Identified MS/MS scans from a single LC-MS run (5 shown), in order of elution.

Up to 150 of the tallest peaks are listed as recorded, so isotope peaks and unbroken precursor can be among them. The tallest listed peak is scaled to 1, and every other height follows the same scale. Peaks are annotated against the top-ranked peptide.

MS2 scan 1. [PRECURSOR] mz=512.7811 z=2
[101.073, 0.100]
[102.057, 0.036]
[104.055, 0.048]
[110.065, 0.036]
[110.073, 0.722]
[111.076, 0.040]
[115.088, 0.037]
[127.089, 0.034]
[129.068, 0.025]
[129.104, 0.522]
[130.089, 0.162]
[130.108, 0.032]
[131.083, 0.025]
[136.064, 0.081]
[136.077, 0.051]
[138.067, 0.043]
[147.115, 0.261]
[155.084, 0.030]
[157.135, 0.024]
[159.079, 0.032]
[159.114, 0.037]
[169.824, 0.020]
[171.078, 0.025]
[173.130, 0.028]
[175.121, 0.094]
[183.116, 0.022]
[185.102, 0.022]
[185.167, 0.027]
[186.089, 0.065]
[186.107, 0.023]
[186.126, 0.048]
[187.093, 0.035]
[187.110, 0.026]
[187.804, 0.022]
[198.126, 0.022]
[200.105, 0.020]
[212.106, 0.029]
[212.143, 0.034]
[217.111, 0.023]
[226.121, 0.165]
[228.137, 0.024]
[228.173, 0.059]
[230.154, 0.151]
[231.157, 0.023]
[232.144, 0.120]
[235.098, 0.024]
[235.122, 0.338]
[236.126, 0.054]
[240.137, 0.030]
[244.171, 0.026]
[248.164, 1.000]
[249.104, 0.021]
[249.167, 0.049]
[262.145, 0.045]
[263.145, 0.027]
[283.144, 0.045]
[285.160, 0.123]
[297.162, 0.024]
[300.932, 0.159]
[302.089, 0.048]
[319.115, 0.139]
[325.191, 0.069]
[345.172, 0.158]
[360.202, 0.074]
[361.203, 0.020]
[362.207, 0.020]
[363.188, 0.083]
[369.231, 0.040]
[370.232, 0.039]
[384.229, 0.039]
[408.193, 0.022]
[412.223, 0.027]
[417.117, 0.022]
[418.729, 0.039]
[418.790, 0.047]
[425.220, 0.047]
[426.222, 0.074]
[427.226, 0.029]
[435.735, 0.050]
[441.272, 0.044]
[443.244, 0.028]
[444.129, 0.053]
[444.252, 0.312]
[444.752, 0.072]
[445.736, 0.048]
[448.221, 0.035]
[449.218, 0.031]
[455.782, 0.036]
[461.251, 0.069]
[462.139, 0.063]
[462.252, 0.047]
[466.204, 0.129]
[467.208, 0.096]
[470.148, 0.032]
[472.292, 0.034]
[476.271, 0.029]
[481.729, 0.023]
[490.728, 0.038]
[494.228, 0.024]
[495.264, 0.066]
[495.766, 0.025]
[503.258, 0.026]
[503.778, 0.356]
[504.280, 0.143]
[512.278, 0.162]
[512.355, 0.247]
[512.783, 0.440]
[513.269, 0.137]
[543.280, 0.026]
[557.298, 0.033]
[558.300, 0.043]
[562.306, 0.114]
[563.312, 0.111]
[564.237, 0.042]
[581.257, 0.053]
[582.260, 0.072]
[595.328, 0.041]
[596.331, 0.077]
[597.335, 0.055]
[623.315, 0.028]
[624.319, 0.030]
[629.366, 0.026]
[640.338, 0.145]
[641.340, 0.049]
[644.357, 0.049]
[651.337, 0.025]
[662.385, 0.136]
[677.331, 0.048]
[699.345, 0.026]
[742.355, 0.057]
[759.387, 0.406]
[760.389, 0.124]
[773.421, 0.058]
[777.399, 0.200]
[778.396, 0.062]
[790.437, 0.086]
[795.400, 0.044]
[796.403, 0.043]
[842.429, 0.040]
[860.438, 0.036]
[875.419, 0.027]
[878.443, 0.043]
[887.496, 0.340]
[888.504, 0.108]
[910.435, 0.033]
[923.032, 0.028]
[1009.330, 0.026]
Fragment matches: [(147.12, "y(1)"), (248.16, "y(2)"), (363.19, "y(3)"), (662.39, "y(6)"), (790.44, "y(7)"), (887.50, "y(8)"), (444.25, "y(8)^2+"), (235.12, "b(2)"), (777.40, "b(7)"), (878.44, "b(8)"), (129.10, "y(1)-18"), (130.09, "y(1)-17"), (230.15, "y(2)-18"), (773.42, "y(7)-17"), (435.74, "y(8)-17^2+"), (217.11, "b(2)-18"), (345.17, "b(3)-18"), (644.36, "b(6)-18"), (759.39, "b(7)-18"), (860.44, "b(8)-18"), (503.78, "parent-18^2+"), (512.78, "parent^2+"), (159.11, "internal-VS-28"), (187.11, "internal-VS"), (198.13, "internal-PQ-28"), (226.12, "internal-PQ"), (228.14, "internal-QV"), (325.19, "internal-PQV"), (412.22, "internal-PQVS"), (640.34, "internal-PQVSID"), (101.07, "Imm-Q"), (110.07, "Imm-H"), (111.08, "Imm-H isotope"), (130.11, "y(1)-18 isotope"), (231.16, "y(2)-18 isotope"), (236.13, "b(2) isotope"), (249.17, "y(2) isotope"), (444.75, "y(8)^2+ isotope"), (504.28, "parent-18^2+ isotope"), (641.34, "internal-PQVSID isotope"), (760.39, "b(7)-18 isotope"), (778.40, "b(7) isotope"), (888.50, "y(8) isotope")]
Potential peptides: {"HPQVSIDTK": 0.99}
Mods: none
Bonds covered: 6 of 8

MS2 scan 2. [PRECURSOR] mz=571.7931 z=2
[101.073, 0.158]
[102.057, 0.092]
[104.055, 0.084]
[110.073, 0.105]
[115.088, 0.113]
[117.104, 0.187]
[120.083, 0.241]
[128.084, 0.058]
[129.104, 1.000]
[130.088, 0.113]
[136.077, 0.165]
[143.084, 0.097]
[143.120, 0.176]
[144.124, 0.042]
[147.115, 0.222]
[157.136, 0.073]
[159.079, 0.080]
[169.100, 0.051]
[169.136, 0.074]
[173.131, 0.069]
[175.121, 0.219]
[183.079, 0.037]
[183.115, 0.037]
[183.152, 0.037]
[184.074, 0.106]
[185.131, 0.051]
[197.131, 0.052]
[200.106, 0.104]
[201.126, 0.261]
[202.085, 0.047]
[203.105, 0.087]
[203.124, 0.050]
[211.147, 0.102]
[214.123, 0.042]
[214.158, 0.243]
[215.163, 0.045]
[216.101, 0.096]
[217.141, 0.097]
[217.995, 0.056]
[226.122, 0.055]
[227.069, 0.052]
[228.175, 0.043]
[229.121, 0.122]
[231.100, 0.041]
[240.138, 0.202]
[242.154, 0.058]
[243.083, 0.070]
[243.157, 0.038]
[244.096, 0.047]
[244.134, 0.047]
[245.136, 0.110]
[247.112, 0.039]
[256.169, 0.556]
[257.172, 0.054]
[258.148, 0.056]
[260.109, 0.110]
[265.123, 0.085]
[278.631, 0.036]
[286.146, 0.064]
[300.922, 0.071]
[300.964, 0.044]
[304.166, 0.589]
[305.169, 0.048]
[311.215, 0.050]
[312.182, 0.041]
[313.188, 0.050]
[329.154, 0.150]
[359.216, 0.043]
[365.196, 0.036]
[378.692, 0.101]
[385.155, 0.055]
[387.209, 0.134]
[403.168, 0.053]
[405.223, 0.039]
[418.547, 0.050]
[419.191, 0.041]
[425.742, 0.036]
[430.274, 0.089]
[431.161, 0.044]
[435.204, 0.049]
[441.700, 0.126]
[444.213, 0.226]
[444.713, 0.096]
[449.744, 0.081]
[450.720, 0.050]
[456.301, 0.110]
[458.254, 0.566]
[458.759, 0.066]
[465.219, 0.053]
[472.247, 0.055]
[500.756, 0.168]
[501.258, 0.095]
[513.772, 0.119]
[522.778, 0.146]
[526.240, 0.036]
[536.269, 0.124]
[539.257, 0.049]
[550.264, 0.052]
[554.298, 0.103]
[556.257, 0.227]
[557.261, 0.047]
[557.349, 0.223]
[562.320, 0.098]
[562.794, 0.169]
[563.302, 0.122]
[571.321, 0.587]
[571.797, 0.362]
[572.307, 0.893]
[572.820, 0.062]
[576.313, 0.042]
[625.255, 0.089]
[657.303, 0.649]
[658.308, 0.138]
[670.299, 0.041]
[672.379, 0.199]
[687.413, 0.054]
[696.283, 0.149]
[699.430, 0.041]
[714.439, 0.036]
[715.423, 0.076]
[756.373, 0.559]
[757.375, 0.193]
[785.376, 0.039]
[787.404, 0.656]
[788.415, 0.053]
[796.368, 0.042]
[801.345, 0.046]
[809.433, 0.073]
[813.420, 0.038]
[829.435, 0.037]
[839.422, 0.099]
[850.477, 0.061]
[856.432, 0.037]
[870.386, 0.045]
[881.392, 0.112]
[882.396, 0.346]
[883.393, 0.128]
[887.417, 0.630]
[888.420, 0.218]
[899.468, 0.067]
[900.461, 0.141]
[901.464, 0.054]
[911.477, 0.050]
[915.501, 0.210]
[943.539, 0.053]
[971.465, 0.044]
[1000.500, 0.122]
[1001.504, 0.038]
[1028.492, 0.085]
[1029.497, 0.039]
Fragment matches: [(175.12, "y(1)"), (304.17, "y(2)"), (419.19, "y(3)"), (556.26, "y(4)"), (657.30, "y(5)"), (329.15, "y(5)^2+"), (756.37, "y(6)"), (378.69, "y(6)^2+"), (887.42, "y(7)"), (444.21, "y(7)^2+"), (1000.50, "y(8)"), (500.76, "y(8)^2+"), (536.27, "y(9)^2+"), (143.08, "b(2)"), (256.17, "b(3)"), (387.21, "b(4)"), (839.42, "b(8)"), (870.39, "y(7)-17"), (435.20, "y(7)-18^2+"), (115.09, "a(2)"), (228.18, "a(3)"), (359.22, "a(4)"), (562.79, "parent-18^2+"), (571.80, "parent^2+"), (102.06, "Imm-E"), (104.06, "Imm-M"), (110.07, "Imm-H"), (257.17, "b(3) isotope"), (305.17, "y(2) isotope"), (444.71, "y(7)^2+ isotope"), (501.26, "y(8)^2+ isotope"), (557.26, "y(4) isotope"), (658.31, "y(5) isotope"), (757.38, "y(6) isotope"), (888.42, "y(7) isotope"), (1001.50, "y(8) isotope")]
Potential peptides: {"AAIMVTHDER": 0.99}
Mods: none
Bonds covered: 9 of 9

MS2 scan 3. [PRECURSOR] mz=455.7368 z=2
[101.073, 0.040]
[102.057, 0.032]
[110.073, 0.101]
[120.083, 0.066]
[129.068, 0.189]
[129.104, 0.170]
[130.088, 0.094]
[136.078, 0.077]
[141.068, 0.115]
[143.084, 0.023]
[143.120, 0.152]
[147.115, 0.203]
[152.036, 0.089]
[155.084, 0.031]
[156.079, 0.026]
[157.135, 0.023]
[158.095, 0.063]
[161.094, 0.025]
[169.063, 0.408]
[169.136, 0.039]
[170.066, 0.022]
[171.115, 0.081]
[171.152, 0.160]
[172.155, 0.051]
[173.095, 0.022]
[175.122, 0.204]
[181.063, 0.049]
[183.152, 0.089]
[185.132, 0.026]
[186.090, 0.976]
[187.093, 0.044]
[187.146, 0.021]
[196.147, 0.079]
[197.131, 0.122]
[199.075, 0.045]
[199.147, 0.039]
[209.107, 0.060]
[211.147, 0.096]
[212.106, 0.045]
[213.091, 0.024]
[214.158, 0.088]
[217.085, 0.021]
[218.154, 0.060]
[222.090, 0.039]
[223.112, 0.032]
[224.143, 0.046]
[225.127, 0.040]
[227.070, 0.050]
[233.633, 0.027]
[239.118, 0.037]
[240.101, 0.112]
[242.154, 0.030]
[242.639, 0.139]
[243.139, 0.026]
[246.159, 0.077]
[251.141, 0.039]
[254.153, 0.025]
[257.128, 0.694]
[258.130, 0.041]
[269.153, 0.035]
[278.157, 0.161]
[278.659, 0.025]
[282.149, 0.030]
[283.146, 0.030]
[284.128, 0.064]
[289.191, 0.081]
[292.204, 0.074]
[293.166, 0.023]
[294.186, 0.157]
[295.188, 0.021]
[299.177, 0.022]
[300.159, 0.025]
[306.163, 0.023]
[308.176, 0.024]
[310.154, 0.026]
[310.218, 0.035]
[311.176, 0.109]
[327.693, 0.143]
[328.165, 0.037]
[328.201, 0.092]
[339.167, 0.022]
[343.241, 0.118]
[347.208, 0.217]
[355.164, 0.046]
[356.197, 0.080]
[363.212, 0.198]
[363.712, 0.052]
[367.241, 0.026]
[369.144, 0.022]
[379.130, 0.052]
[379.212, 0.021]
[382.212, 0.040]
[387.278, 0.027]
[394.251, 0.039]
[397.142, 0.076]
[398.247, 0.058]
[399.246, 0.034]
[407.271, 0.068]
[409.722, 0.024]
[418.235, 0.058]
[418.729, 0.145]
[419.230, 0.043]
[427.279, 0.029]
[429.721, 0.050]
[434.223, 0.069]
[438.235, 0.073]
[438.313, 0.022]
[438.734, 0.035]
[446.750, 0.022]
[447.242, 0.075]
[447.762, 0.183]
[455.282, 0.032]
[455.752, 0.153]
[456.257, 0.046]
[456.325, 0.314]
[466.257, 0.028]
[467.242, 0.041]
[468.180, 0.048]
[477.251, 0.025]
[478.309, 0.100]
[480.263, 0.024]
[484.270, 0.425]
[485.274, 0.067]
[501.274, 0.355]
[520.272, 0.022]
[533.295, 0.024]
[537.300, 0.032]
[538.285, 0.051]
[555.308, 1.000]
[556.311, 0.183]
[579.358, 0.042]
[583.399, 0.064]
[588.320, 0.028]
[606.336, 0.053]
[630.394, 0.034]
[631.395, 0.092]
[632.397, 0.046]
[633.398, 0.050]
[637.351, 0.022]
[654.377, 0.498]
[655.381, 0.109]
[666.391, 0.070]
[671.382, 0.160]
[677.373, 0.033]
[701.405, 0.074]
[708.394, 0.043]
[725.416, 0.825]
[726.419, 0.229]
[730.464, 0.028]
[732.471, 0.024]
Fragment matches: [(147.12, "y(1)"), (294.19, "y(2)"), (407.27, "y(3)"), (478.31, "y(4)"), (579.36, "y(5)"), (666.39, "y(6)"), (129.10, "y(1)-18"), (130.09, "y(1)-17"), (382.21, "y(7)-18^2+"), (227.07, "b(2)-18"), (102.06, "a(1)"), (217.09, "a(2)"), (120.08, "Imm-F"), (295.19, "y(2) isotope")]
Potential peptides: {"EDSTALFK": 0.90}
Mods: none
Bonds covered: 6 of 7

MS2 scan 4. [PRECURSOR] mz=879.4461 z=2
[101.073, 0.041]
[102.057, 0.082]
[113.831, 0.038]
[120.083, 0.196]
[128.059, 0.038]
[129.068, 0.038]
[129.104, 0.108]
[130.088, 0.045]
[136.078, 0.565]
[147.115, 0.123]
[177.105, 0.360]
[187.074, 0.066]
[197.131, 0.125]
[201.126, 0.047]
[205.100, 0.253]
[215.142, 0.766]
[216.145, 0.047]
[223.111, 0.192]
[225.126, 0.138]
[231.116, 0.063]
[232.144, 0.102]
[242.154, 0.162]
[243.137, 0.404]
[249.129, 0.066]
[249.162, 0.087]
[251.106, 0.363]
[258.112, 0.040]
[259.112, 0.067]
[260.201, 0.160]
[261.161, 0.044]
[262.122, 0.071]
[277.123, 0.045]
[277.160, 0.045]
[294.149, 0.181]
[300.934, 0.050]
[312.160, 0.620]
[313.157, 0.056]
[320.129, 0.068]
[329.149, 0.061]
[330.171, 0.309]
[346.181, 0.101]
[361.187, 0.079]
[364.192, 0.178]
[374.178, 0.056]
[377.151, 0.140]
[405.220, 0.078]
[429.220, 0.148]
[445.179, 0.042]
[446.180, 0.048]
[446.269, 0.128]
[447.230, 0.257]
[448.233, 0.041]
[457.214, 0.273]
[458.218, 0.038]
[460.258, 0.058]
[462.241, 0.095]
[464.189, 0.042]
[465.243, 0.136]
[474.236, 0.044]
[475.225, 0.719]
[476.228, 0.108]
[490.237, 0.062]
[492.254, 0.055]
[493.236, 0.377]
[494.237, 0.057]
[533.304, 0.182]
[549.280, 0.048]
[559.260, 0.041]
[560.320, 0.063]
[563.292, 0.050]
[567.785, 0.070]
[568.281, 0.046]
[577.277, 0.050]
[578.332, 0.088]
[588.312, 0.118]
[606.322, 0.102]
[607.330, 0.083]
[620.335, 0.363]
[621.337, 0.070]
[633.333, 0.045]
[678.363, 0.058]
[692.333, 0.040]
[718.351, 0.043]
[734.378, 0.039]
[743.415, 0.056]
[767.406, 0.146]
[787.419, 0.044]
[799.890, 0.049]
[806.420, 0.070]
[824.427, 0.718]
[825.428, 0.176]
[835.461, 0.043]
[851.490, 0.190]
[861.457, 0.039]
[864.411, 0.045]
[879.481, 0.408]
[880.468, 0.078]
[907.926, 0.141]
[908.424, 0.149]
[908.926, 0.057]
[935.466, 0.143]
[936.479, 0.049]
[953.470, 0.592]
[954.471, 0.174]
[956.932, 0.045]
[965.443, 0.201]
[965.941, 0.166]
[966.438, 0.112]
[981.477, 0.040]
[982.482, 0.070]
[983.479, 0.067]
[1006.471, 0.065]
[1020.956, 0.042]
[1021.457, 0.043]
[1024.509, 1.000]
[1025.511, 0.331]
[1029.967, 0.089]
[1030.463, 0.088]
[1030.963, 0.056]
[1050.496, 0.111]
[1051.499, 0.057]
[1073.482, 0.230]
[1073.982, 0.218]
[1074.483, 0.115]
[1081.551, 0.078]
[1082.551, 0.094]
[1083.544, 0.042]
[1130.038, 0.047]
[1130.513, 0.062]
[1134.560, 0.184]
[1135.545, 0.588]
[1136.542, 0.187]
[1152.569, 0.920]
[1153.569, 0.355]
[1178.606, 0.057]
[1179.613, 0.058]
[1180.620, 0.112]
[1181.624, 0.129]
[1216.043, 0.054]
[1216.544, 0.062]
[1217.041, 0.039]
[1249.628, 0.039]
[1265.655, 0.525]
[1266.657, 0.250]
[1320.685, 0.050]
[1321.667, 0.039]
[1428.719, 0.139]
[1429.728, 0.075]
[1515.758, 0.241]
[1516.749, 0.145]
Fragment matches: [(147.12, "y(1)"), (260.20, "y(2)"), (446.27, "y(4)"), (533.30, "y(5)"), (620.34, "y(6)"), (767.41, "y(7)"), (824.43, "y(8)"), (953.47, "y(9)"), (1024.51, "y(10)"), (1152.57, "y(11)"), (1265.66, "y(12)"), (633.33, "y(12)^2+"), (1428.72, "y(13)"), (1515.76, "y(14)"), (243.14, "b(2)"), (330.17, "b(3)"), (493.24, "b(4)"), (606.32, "b(5)"), (734.38, "b(6)"), (129.10, "y(1)-18"), (130.09, "y(1)-17"), (806.42, "y(8)-18"), (935.47, "y(9)-18"), (1134.56, "y(11)-18"), (1135.55, "y(11)-17"), (567.79, "y(11)-18^2+"), (225.13, "b(2)-18"), (312.16, "b(3)-18"), (475.23, "b(4)-18"), (588.31, "b(5)-18"), (102.06, "a(1)"), (215.14, "a(2)"), (465.24, "a(4)"), (177.11, "internal-GF-28"), (187.07, "internal-EG"), (201.13, "internal-IS"), (205.10, "internal-GF"), (223.11, "internal-SY-28"), (242.15, "internal-IQ"), (249.16, "internal-YI-28"), (251.11, "internal-SY"), (258.11, "internal-AEG"), (277.16, "internal-YI"), (329.15, "internal-QAE"), (346.18, "internal-ISY-18"), (364.19, "internal-ISY"), (405.22, "internal-YIQ"), (492.25, "internal-SYIQ"), (101.07, "Imm-Q"), (120.08, "Imm-F"), (136.08, "Imm-Y"), (216.15, "a(2) isotope"), (476.23, "b(4)-18 isotope"), (494.24, "b(4) isotope"), (607.33, "b(5) isotope"), (621.34, "y(6) isotope"), (825.43, "y(8) isotope"), (954.47, "y(9) isotope"), (1025.51, "y(10) isotope"), (1136.54, "y(11)-17 isotope"), (1153.57, "y(11) isotope"), (1266.66, "y(12) isotope"), (1429.73, "y(13) isotope"), (1516.75, "y(14) isotope")]
Potential peptides: {"EISYIQAEGFSSGELK": 0.99}
Mods: none
Bonds covered: 13 of 15

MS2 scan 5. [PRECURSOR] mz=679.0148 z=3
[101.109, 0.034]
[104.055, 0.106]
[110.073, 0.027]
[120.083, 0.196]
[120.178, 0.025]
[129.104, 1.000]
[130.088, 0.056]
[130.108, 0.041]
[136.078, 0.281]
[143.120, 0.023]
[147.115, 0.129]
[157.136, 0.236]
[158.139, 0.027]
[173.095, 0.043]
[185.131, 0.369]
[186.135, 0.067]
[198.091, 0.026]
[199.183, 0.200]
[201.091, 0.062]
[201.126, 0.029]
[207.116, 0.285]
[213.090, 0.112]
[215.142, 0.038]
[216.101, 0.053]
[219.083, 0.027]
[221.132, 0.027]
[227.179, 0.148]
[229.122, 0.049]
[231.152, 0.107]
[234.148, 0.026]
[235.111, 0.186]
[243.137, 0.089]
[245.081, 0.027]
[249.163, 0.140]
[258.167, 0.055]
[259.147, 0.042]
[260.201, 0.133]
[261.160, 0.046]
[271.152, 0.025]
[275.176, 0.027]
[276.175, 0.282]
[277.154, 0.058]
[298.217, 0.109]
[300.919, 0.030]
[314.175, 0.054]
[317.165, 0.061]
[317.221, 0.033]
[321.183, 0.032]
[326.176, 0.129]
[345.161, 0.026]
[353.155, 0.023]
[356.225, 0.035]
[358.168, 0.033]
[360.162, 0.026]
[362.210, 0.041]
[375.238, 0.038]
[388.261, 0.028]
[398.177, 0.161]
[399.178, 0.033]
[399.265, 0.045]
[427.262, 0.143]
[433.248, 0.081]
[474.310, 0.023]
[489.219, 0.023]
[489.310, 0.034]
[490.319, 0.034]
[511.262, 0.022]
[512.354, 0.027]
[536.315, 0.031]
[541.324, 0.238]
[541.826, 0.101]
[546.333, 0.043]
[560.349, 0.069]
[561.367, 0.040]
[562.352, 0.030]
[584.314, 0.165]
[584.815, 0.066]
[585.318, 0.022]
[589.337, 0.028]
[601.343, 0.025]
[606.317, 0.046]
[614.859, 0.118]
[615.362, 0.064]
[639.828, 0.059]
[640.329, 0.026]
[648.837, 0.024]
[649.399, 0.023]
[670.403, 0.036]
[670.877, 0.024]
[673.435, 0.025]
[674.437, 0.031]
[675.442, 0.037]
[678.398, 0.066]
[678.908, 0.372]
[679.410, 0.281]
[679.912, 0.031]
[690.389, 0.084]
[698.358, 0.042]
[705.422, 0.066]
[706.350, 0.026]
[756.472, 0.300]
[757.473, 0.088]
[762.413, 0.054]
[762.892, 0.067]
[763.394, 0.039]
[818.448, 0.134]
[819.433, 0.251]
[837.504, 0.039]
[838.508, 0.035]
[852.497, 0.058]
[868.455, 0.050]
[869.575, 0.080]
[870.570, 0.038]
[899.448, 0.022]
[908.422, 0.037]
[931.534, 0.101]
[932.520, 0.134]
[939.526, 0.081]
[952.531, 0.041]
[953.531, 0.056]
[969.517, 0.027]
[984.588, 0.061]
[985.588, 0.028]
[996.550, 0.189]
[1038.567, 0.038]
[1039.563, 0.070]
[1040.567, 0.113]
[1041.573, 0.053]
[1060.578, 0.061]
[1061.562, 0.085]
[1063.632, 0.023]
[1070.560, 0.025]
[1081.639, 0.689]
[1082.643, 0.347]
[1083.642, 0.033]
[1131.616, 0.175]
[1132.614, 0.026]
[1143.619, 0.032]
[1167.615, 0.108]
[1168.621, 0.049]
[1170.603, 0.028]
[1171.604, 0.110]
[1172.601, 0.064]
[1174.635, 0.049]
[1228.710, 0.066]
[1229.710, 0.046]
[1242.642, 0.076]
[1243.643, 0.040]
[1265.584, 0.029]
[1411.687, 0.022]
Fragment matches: [(147.12, "y(1)"), (260.20, "y(2)"), (698.36, "y(6)"), (868.46, "y(8)"), (969.52, "y(9)"), (1070.56, "y(10)"), (1167.62, "y(11)"), (584.31, "y(11)^2+"), (648.84, "y(12)^2+"), (1411.69, "y(13)"), (706.35, "y(13)^2+"), (762.89, "y(14)^2+"), (819.43, "y(15)^2+"), (235.11, "b(2)"), (398.18, "b(3)"), (511.26, "b(4)"), (129.10, "y(1)-18"), (130.09, "y(1)-17"), (639.83, "y(12)-18^2+"), (207.12, "a(2)"), (358.17, "internal-LDE"), (101.11, "Imm-K"), (110.07, "Imm-H"), (120.08, "Imm-F"), (136.08, "Imm-Y"), (130.11, "y(1)-18 isotope"), (399.18, "b(3) isotope"), (584.82, "y(11)^2+ isotope"), (585.32, "y(11)^2+ 2nd isotope"), (640.33, "y(12)-18^2+ isotope"), (763.39, "y(14)^2+ isotope"), (1168.62, "y(11) isotope")]
Potential peptides: {"SFYILDEPTTGLHADDIK": 0.99}
Mods: none
Bonds covered: 12 of 17
Probable co-eluting peptide: KFPDLPIIATGGK, 2+, precursor 678.91. Ions: y(3) 261.16, b(2) 276.18, y(4) 362.21, y(5) 433.25, y(6) 546.33, b(5) 601.34, y(8) 756.47, y(10) 984.59, y(11) 1081.64, y(12) 1228.71

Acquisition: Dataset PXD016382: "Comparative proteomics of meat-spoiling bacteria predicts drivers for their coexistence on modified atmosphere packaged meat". The sample: material: bacterial cells; medium: meat simulation medium; time: exponential growth phase. Cleaved with trypsin. Spectra were acquired by HCD fragmentation; the instrument was Q Exactive HF-X.